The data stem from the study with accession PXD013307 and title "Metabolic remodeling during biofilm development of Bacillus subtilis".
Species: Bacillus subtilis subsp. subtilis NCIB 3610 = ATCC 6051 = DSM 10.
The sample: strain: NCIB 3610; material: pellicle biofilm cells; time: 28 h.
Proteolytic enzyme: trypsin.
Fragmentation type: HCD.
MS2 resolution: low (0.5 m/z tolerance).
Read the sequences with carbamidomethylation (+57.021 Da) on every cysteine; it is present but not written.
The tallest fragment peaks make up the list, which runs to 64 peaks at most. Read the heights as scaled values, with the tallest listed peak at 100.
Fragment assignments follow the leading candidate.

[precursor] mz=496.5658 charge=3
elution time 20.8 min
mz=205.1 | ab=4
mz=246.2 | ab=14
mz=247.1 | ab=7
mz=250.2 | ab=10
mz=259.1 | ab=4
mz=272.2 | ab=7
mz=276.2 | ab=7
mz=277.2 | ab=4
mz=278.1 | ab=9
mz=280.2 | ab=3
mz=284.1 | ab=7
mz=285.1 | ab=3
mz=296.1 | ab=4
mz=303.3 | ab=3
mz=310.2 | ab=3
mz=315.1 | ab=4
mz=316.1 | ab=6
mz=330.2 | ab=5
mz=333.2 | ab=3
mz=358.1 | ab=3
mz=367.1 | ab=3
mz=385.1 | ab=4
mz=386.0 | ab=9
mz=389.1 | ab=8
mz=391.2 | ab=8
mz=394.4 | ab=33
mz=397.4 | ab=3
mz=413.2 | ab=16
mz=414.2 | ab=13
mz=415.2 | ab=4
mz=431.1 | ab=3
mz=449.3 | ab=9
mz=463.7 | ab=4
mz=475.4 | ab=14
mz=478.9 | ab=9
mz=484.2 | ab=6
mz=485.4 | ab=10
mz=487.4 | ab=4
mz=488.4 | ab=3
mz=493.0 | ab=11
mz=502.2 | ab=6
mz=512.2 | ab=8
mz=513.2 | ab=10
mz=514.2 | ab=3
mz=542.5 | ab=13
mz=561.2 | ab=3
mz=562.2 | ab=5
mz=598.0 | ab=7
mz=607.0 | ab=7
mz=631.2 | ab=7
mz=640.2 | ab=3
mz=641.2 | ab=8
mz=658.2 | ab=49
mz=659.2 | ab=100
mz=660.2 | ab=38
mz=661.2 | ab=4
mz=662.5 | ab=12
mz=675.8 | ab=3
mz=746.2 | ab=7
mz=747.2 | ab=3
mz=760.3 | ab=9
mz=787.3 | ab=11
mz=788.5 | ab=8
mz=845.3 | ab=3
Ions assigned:
542.5 y9(2+)
493.0 y8(2+)
760.3 y6
449.3 y7(2+)
389.1 y3
276.2 b2
607.0 y10(2+)
631.2 y5
272.2 y2-H2O
502.2 y4
259.1 b2-NH3
Putative IDs:
  M[+15.9949]QEVSHEEIVDR, confident, 99%
Modified residues: oxidation on M1; Molecular formula: C60H98N18O24S; Precursor mass error: +2.3 ppm; Share of listed intensity explained: 14%; Source protein: Putative phosphoesterase YjcG (yjcG, O31629); Observed mass: 1486.676 Da; Residues the ladder does not order: M1-Q2, V10-R12